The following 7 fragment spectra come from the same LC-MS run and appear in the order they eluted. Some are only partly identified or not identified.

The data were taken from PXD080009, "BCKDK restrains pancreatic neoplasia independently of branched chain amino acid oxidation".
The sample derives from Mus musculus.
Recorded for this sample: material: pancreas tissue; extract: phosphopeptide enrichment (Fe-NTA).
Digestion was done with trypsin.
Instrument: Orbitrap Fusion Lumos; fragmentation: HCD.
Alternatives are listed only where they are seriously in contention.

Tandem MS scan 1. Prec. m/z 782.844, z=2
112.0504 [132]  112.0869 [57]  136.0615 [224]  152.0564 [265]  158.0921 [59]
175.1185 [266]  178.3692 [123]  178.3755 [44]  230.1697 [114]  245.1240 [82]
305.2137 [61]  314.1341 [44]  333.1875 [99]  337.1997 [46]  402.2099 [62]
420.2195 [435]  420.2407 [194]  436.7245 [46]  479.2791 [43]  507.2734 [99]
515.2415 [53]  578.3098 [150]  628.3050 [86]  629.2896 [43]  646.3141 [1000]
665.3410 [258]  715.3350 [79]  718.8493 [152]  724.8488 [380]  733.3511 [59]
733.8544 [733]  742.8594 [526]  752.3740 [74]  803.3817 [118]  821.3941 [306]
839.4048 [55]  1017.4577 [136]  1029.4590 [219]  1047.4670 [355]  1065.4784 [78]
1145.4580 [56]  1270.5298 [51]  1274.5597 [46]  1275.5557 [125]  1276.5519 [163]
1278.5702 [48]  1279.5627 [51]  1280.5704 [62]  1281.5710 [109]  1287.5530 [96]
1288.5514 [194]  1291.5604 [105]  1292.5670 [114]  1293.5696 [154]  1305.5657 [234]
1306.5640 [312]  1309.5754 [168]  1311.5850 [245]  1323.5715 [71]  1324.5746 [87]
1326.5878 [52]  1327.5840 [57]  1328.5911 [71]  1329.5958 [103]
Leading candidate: (+304.21)-DSASSS(+79.97)PESASR
Match confidence: 95%
Bonds covered: 9 of 11
Measured neutral mass: 1563.673 Da
Fragment ions:
112.0504 [132] [n/a]  112.0869 [57] [imm(R-NH3)]  136.0615 [224] [n/a]  152.0564 [265] [n/a]  158.0921 [59] [y1-NH3]
175.1185 [266] [y1]  178.3692 [123] [n/a]  178.3755 [44] [n/a]  230.1697 [114] [n/a]  245.1240 [82] [y2-NH3]
305.2137 [61] [tag ion]  314.1341 [44] [internal PES]  333.1875 [99] [y3]  337.1997 [46] [n/a]  402.2099 [62] [y4-H2O]
420.2195 [435] [y4]  420.2407 [194] [b1]  436.7245 [46] [n/a]  479.2791 [43] [a2]  507.2734 [99] [b2]
515.2415 [53] [n/a]  578.3098 [150] [b3]  628.3050 [86] [y6-H2O]  629.2896 [43] [y6-NH3]  646.3141 [1000] [y6]
665.3410 [258] [b4]  715.3350 [79] [y7-H3PO4]  718.8493 [152] [n/a]  724.8488 [380] [n/a]  733.3511 [59] [n/a]
733.8544 [733] [precursor-H3PO4²⁺]  742.8594 [526] [n/a]  752.3740 [74] [b5]  803.3817 [118] [n/a]  821.3941 [306] [b6-H3PO4]
839.4048 [55] [n/a]  1017.4577 [136] [n/a]  1029.4590 [219] [n/a]  1047.4670 [355] [y11-H3PO4]  1065.4784 [78] [n/a]
1145.4580 [56] [b8]  1270.5298 [51] [n/a]  1274.5597 [46] [n/a]  1275.5557 [125] [n/a]  1276.5519 [163] [n/a]
1278.5702 [48] [n/a]  1279.5627 [51] [n/a]  1280.5704 [62] [n/a]  1281.5710 [109] [n/a]  1287.5530 [96] [n/a]
1288.5514 [194] [n/a]  1291.5604 [105] [n/a]  1292.5670 [114] [n/a]  1293.5696 [154] [n/a]  1305.5657 [234] [n/a]
1306.5640 [312] [n/a]  1309.5754 [168] [n/a]  1311.5850 [245] [n/a]  1323.5715 [71] [n/a]  1324.5746 [87] [n/a]
1326.5878 [52] [n/a]  1327.5840 [57] [n/a]  1328.5911 [71] [n/a]  1329.5958 [103] [n/a]

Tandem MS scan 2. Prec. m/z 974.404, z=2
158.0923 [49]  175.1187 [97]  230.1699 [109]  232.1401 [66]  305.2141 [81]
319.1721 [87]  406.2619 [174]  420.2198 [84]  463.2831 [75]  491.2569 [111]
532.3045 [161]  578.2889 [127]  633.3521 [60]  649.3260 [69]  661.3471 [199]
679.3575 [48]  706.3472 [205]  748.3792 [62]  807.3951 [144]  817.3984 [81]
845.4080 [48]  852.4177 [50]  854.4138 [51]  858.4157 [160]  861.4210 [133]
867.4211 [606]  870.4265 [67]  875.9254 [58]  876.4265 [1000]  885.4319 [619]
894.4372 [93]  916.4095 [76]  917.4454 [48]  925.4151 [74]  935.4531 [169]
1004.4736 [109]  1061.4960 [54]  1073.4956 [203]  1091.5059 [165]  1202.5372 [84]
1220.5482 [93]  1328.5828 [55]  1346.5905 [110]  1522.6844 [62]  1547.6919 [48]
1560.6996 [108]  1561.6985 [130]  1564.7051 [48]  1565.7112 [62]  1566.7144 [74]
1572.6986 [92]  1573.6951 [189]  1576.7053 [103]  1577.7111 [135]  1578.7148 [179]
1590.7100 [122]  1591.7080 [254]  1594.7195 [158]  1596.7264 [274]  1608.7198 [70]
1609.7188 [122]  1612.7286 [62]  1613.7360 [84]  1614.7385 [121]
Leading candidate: (+304.21)-TGS(+79.97)ESS(+79.97)QTGASATSGR
Match confidence: 98%
Bonds covered: 12 of 15
Measured neutral mass: 1946.793 Da
Fragment ions:
158.0923 [49] [y1-NH3]  175.1187 [97] [y1]  230.1699 [109] [n/a]  232.1401 [66] [y2]  305.2141 [81] [tag ion]
319.1721 [87] [y3]  406.2619 [174] [b1]  420.2198 [84] [y4]  463.2831 [75] [b2]  491.2569 [111] [y5]
532.3045 [161] [b3-H3PO4]  578.2889 [127] [y6]  633.3521 [60] [n/a]  649.3260 [69] [y7]  661.3471 [199] [b4-H3PO4]
679.3575 [48] [n/a]  706.3472 [205] [y8]  748.3792 [62] [b5-H3PO4]  807.3951 [144] [y9]  817.3984 [81] [n/a]
845.4080 [48] [n/a]  852.4177 [50] [n/a]  854.4138 [51] [n/a]  858.4157 [160] [n/a]  861.4210 [133] [n/a]
867.4211 [606] [n/a]  870.4265 [67] [n/a]  875.9254 [58] [n/a]  876.4265 [1000] [n/a]  885.4319 [619] [n/a]
894.4372 [93] [n/a]  916.4095 [76] [n/a]  917.4454 [48] [y10-H2O]  925.4151 [74] [precursor-H3PO4²⁺]  935.4531 [169] [y10]
1004.4736 [109] [y11-H3PO4]  1061.4960 [54] [n/a]  1073.4956 [203] [n/a]  1091.5059 [165] [y12-H3PO4]  1202.5372 [84] [n/a]
1220.5482 [93] [y13-H3PO4]  1328.5828 [55] [n/a]  1346.5905 [110] [n/a]  1522.6844 [62] [n/a]  1547.6919 [48] [n/a]
1560.6996 [108] [n/a]  1561.6985 [130] [n/a]  1564.7051 [48] [n/a]  1565.7112 [62] [n/a]  1566.7144 [74] [n/a]
1572.6986 [92] [n/a]  1573.6951 [189] [n/a]  1576.7053 [103] [n/a]  1577.7111 [135] [n/a]  1578.7148 [179] [n/a]
1590.7100 [122] [n/a]  1591.7080 [254] [n/a]  1594.7195 [158] [n/a]  1596.7264 [274] [n/a]  1608.7198 [70] [n/a]
1609.7188 [122] [n/a]  1612.7286 [62] [n/a]  1613.7360 [84] [n/a]  1614.7385 [121] [n/a]

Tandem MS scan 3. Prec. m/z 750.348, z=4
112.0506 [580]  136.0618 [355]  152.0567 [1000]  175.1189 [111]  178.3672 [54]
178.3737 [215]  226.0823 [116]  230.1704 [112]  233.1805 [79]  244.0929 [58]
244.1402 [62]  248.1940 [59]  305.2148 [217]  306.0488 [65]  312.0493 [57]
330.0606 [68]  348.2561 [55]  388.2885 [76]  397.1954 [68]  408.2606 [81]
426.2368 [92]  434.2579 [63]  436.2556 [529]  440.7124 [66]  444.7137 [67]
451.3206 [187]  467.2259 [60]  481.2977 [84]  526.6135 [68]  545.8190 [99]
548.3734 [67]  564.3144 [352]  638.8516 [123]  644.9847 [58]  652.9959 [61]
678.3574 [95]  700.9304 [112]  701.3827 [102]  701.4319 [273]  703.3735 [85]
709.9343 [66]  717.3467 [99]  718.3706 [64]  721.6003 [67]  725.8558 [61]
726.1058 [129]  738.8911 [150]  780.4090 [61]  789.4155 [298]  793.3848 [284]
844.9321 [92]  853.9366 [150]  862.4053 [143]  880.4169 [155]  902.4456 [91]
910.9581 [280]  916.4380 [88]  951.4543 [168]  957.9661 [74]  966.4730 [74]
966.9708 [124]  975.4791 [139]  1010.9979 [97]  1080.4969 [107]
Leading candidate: (+304.21)-MQNDSAENETAEGEEK(+304.21)RES(+79.97)R
Match confidence: 99%
Bonds covered: 8 of 19
Measured neutral mass: 2997.363 Da
Fragment ions:
112.0506 [580] [n/a]  136.0618 [355] [n/a]  152.0567 [1000] [n/a]  175.1189 [111] [y1]  178.3672 [54] [n/a]
178.3737 [215] [n/a]  226.0823 [116] [n/a]  230.1704 [112] [n/a]  233.1805 [79] [n/a]  244.0929 [58] [n/a]
244.1402 [62] [y2-H3PO4]  248.1940 [59] [n/a]  305.2148 [217] [tag ion]  306.0488 [65] [n/a]  312.0493 [57] [n/a]
330.0606 [68] [n/a]  348.2561 [55] [n/a]  388.2885 [76] [n/a]  397.1954 [68] [n/a]  408.2606 [81] [a1]
426.2368 [92] [n/a]  434.2579 [63] [n/a]  436.2556 [529] [b1]  440.7124 [66] [n/a]  444.7137 [67] [n/a]
451.3206 [187] [n/a]  467.2259 [60] [n/a]  481.2977 [84] [y5-H3PO4²⁺]  526.6135 [68] [n/a]  545.8190 [99] [y6-H3PO4²⁺]
548.3734 [67] [n/a]  564.3144 [352] [b2]  638.8516 [123] [y8-H3PO4²⁺]  644.9847 [58] [n/a]  652.9959 [61] [n/a]
678.3574 [95] [b3]  700.9304 [112] [n/a]  701.3827 [102] [n/a]  701.4319 [273] [n/a]  703.3735 [85] [y9-H3PO4²⁺]
709.9343 [66] [n/a]  717.3467 [99] [n/a]  718.3706 [64] [n/a]  721.6003 [67] [n/a]  725.8558 [61] [precursor-H3PO4⁴⁺]
726.1058 [129] [precursor-H3PO4⁴⁺ M+1]  738.8911 [150] [y10-H3PO4²⁺]  780.4090 [61] [n/a]  789.4155 [298] [y11-H3PO4²⁺]  793.3848 [284] [b4]
844.9321 [92] [n/a]  853.9366 [150] [y12-H3PO4²⁺]  862.4053 [143] [b5-H2O]  880.4169 [155] [b5]  902.4456 [91] [n/a]
910.9581 [280] [y13-H3PO4²⁺]  916.4380 [88] [n/a]  951.4543 [168] [b6]  957.9661 [74] [n/a]  966.4730 [74] [n/a]
966.9708 [124] [n/a]  975.4791 [139] [y14-H3PO4²⁺]  1010.9979 [97] [y15-H3PO4²⁺]  1080.4969 [107] [b7]

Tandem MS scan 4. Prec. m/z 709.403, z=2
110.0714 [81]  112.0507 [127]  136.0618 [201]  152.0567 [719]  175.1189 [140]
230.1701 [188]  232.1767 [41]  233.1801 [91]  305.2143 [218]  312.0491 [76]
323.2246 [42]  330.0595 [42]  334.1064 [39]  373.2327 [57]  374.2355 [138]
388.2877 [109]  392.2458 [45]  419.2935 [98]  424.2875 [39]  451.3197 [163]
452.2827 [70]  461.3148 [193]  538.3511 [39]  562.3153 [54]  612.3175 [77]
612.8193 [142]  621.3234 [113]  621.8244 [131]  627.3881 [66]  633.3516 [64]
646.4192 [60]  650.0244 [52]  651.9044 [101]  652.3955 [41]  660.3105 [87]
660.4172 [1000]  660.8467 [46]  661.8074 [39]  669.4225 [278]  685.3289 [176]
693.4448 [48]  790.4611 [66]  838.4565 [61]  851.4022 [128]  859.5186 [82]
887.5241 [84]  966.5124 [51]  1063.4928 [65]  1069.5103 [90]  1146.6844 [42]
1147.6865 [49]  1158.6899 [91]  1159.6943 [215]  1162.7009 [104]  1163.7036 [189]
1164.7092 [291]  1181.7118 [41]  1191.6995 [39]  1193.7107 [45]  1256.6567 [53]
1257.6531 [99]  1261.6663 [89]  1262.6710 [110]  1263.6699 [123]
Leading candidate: (+304.21)-FQGENSK(+304.21)
Match confidence: 90%
Bonds covered: 5 of 6
Measured neutral mass: 1416.791 Da
Fragment ions:
110.0714 [81] [n/a]  112.0507 [127] [n/a]  136.0618 [201] [n/a]  152.0567 [719] [n/a]  175.1189 [140] [n/a]
230.1701 [188] [n/a]  232.1767 [41] [n/a]  233.1801 [91] [n/a]  305.2143 [218] [tag ion]  312.0491 [76] [n/a]
323.2246 [42] [n/a]  330.0595 [42] [n/a]  334.1064 [39] [n/a]  373.2327 [57] [n/a]  374.2355 [138] [n/a]
388.2877 [109] [n/a]  392.2458 [45] [n/a]  419.2935 [98] [n/a]  424.2875 [39] [a1]  451.3197 [163] [y1]
452.2827 [70] [b1]  461.3148 [193] [n/a]  538.3511 [39] [y2]  562.3153 [54] [n/a]  612.3175 [77] [n/a]
612.8193 [142] [n/a]  621.3234 [113] [n/a]  621.8244 [131] [n/a]  627.3881 [66] [n/a]  633.3516 [64] [n/a]
646.4192 [60] [n/a]  650.0244 [52] [n/a]  651.9044 [101] [n/a]  652.3955 [41] [y3]  660.3105 [87] [n/a]
660.4172 [1000] [n/a]  660.8467 [46] [n/a]  661.8074 [39] [n/a]  669.4225 [278] [n/a]  685.3289 [176] [n/a]
693.4448 [48] [n/a]  790.4611 [66] [n/a]  838.4565 [61] [y5]  851.4022 [128] [n/a]  859.5186 [82] [n/a]
887.5241 [84] [n/a]  966.5124 [51] [y6]  1063.4928 [65] [n/a]  1069.5103 [90] [n/a]  1146.6844 [42] [n/a]
1147.6865 [49] [n/a]  1158.6899 [91] [n/a]  1159.6943 [215] [n/a]  1162.7009 [104] [n/a]  1163.7036 [189] [n/a]
1164.7092 [291] [n/a]  1181.7118 [41] [n/a]  1191.6995 [39] [n/a]  1193.7107 [45] [n/a]  1256.6567 [53] [n/a]
1257.6531 [99] [n/a]  1261.6663 [89] [n/a]  1262.6710 [110] [n/a]  1263.6699 [123] [n/a]

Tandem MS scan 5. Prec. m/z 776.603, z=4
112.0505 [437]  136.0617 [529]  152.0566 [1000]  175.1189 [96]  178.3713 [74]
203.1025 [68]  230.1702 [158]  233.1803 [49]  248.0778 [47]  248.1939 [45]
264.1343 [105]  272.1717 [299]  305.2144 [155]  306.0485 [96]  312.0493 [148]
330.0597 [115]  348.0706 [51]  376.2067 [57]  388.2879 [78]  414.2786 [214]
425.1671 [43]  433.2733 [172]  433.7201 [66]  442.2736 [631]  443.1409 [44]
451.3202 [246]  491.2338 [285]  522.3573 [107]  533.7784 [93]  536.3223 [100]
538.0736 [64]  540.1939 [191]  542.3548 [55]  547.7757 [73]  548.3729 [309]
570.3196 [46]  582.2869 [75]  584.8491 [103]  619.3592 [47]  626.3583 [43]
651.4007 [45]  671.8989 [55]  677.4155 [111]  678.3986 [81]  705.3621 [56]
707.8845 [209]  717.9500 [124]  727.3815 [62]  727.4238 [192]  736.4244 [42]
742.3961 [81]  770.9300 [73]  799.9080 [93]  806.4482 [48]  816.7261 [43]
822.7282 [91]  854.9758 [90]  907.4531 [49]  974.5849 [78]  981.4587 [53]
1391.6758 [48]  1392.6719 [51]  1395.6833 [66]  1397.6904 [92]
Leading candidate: (+304.21)-HPPDDDLS(+79.97)QDSPEQEASK(+304.21)S(+79.97)PR
Match confidence: 40%
Lower-ranked matches: (+304.21)-HPPDDDLSQDS(+79.97)PEQEASK(+304.21)S(+79.97)PR 30%; (+304.21)-HPPDDDLS(+79.97)QDSPEQEAS(+79.97)K(+304.21)SPR 10%; (+304.21)-HPPDDDLSQDS(+79.97)PEQEAS(+79.97)K(+304.21)SPR 5%
Same sequence; the site is what is uncertain.
Measured neutral mass: 3102.383 Da
Fragment ions for the first candidate:
112.0505 [437] [n/a]  136.0617 [529] [n/a]  152.0566 [1000] [n/a]  175.1189 [96] [y1]  178.3713 [74] [n/a]
203.1025 [68] [n/a]  230.1702 [158] [n/a]  233.1803 [49] [n/a]  248.0778 [47] [n/a]  248.1939 [45] [n/a]
264.1343 [105] [n/a]  272.1717 [299] [y2]  305.2144 [155] [tag ion]  306.0485 [96] [n/a]  312.0493 [148] [n/a]
330.0597 [115] [n/a]  348.0706 [51] [n/a]  376.2067 [57] [b4²⁺]  388.2879 [78] [n/a]  414.2786 [214] [a1]
425.1671 [43] [internal PPDD]  433.2733 [172] [n/a]  433.7201 [66] [b5²⁺]  442.2736 [631] [b1]  443.1409 [44] [internal PDDD]
451.3202 [246] [n/a]  491.2338 [285] [b6²⁺]  522.3573 [107] [n/a]  533.7784 [93] [n/a]  536.3223 [100] [n/a]
538.0736 [64] [n/a]  540.1939 [191] [internal PPDDD]  542.3548 [55] [n/a]  547.7757 [73] [b7²⁺]  548.3729 [309] [n/a]
570.3196 [46] [n/a]  582.2869 [75] [b8-H3PO4²⁺]  584.8491 [103] [n/a]  619.3592 [47] [n/a]  626.3583 [43] [n/a]
651.4007 [45] [n/a]  671.8989 [55] [n/a]  677.4155 [111] [n/a]  678.3986 [81] [n/a]  705.3621 [56] [n/a]
707.8845 [209] [y10-H3PO4²⁺]  717.9500 [124] [n/a]  727.3815 [62] [n/a]  727.4238 [192] [n/a]  736.4244 [42] [n/a]
742.3961 [81] [n/a]  770.9300 [73] [n/a]  799.9080 [93] [n/a]  806.4482 [48] [n/a]  816.7261 [43] [n/a]
822.7282 [91] [n/a]  854.9758 [90] [n/a]  907.4531 [49] [n/a]  974.5849 [78] [n/a]  981.4587 [53] [b6]
1391.6758 [48] [n/a]  1392.6719 [51] [n/a]  1395.6833 [66] [n/a]  1397.6904 [92] [n/a]

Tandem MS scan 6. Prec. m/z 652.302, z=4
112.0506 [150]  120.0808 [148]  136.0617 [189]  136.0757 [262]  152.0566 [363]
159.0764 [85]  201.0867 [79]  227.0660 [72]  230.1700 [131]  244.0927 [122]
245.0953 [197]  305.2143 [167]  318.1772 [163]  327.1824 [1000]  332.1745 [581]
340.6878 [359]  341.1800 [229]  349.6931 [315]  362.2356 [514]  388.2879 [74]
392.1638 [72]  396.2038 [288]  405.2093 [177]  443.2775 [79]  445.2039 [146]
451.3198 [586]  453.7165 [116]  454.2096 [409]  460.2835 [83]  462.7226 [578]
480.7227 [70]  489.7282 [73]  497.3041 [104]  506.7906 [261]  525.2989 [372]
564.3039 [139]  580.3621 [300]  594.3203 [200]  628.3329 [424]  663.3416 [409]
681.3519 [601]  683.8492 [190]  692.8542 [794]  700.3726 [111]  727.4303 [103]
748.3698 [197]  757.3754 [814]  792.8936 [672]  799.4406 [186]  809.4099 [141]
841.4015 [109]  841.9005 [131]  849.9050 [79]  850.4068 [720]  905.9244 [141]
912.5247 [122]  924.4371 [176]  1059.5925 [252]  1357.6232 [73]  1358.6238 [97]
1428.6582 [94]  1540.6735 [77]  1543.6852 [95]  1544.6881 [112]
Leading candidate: (+304.21)-GYS(+79.97)SQDAEEQDREFEK(+304.21)
Match confidence: 70%
Lower-ranked matches: (+304.21)-GYSS(+79.97)QDAEEQDREFEK(+304.21) 25%
Same sequence; the site is what is uncertain.
Measured neutral mass: 2605.179 Da
Fragment ions for the first candidate:
112.0506 [150] [n/a]  120.0808 [148] [imm(F)]  136.0617 [189] [n/a]  136.0757 [262] [imm(Y)]  152.0566 [363] [n/a]
159.0764 [85] [n/a]  201.0867 [79] [internal AE]  227.0660 [72] [n/a]  230.1700 [131] [n/a]  244.0927 [122] [internal QD]
245.0953 [197] [n/a]  305.2143 [167] [tag ion]  318.1772 [163] [n/a]  327.1824 [1000] [n/a]  332.1745 [581] [n/a]
340.6878 [359] [n/a]  341.1800 [229] [n/a]  349.6931 [315] [n/a]  362.2356 [514] [b1]  388.2879 [74] [n/a]
392.1638 [72] [n/a]  396.2038 [288] [n/a]  405.2093 [177] [n/a]  443.2775 [79] [n/a]  445.2039 [146] [n/a]
451.3198 [586] [y1]  453.7165 [116] [n/a]  454.2096 [409] [n/a]  460.2835 [83] [n/a]  462.7226 [578] [n/a]
480.7227 [70] [n/a]  489.7282 [73] [n/a]  497.3041 [104] [a2]  506.7906 [261] [y5²⁺]  525.2989 [372] [b2]
564.3039 [139] [y6²⁺]  580.3621 [300] [y2]  594.3203 [200] [b3-H3PO4]  628.3329 [424] [y7²⁺]  663.3416 [409] [n/a]
681.3519 [601] [b4-H3PO4]  683.8492 [190] [y8-H2O²⁺]  692.8542 [794] [y8²⁺]  700.3726 [111] [n/a]  727.4303 [103] [y3]
748.3698 [197] [y9-H2O²⁺]  757.3754 [814] [y9²⁺]  792.8936 [672] [y10²⁺]  799.4406 [186] [n/a]  809.4099 [141] [b5-H3PO4]
841.4015 [109] [y11-H2O²⁺]  841.9005 [131] [y11-NH3²⁺]  849.9050 [79] [n/a]  850.4068 [720] [y11²⁺]  905.9244 [141] [y12-NH3²⁺]
912.5247 [122] [n/a]  924.4371 [176] [b6-H3PO4]  1059.5925 [252] [n/a]  1357.6232 [73] [n/a]  1358.6238 [97] [n/a]
1428.6582 [94] [n/a]  1540.6735 [77] [n/a]  1543.6852 [95] [n/a]  1544.6881 [112] [n/a]

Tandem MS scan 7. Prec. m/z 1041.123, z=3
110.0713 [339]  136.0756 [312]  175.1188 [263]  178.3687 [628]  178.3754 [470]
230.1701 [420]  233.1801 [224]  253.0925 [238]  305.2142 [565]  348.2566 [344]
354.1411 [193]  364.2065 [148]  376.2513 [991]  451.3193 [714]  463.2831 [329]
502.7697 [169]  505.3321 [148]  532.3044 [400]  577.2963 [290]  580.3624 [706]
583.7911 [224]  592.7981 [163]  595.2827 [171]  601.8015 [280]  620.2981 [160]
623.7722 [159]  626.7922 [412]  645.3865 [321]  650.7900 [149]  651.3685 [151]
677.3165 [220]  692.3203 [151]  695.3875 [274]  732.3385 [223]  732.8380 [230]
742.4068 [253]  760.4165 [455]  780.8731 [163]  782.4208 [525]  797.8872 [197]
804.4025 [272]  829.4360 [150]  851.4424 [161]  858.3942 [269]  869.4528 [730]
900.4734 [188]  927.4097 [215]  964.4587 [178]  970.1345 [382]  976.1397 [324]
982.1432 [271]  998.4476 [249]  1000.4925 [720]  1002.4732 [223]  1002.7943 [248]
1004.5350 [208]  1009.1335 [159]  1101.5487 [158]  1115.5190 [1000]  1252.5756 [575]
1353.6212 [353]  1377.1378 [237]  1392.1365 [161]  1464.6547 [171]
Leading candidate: (+304.21)-ASS(+79.97)IDS(+79.97)ASNTELQTHDMSSDEK(+304.21)
Match confidence: 75%
Lower-ranked matches: (+304.21)-ASS(+79.97)IDSAS(+79.97)NTELQTHDMSSDEK(+304.21) 15%; (+304.21)-ASS(+79.97)IDSASNT(+79.97)ELQTHDMSSDEK(+304.21) 5%
Same sequence; the site is what is uncertain.
Measured neutral mass: 3120.347 Da
Fragment ions for the first candidate:
110.0713 [339] [imm(H)]  136.0756 [312] [n/a]  175.1188 [263] [n/a]  178.3687 [628] [n/a]  178.3754 [470] [n/a]
230.1701 [420] [n/a]  233.1801 [224] [n/a]  253.0925 [238] [internal HD]  305.2142 [565] [tag ion]  348.2566 [344] [a1]
354.1411 [193] [internal THD]  364.2065 [148] [n/a]  376.2513 [991] [b1]  451.3193 [714] [y1]  463.2831 [329] [b2]
502.7697 [169] [n/a]  505.3321 [148] [n/a]  532.3044 [400] [b3-H3PO4]  577.2963 [290] [n/a]  580.3624 [706] [y2]
583.7911 [224] [n/a]  592.7981 [163] [n/a]  595.2827 [171] [n/a]  601.8015 [280] [n/a]  620.2981 [160] [n/a]
623.7722 [159] [n/a]  626.7922 [412] [y8²⁺]  645.3865 [321] [b4-H3PO4]  650.7900 [149] [n/a]  651.3685 [151] [n/a]
677.3165 [220] [y9²⁺]  692.3203 [151] [n/a]  695.3875 [274] [y3]  732.3385 [223] [y10-H2O²⁺]  732.8380 [230] [y10-NH3²⁺]
742.4068 [253] [n/a]  760.4165 [455] [b5-H3PO4]  780.8731 [163] [n/a]  782.4208 [525] [y4]  797.8872 [197] [y11²⁺]
804.4025 [272] [n/a]  829.4360 [150] [n/a]  851.4424 [161] [y5-H2O]  858.3942 [269] [b5]  869.4528 [730] [y5]
900.4734 [188] [n/a]  927.4097 [215] [b6-H3PO4]  964.4587 [178] [n/a]  970.1345 [382] [n/a]  976.1397 [324] [n/a]
982.1432 [271] [n/a]  998.4476 [249] [b7-H3PO4]  1000.4925 [720] [y6]  1002.4732 [223] [n/a]  1002.7943 [248] [n/a]
1004.5350 [208] [n/a]  1009.1335 [159] [n/a]  1101.5487 [158] [n/a]  1115.5190 [1000] [y7]  1252.5756 [575] [y8]
1353.6212 [353] [y9]  1377.1378 [237] [n/a]  1392.1365 [161] [n/a]  1464.6547 [171] [y10-NH3]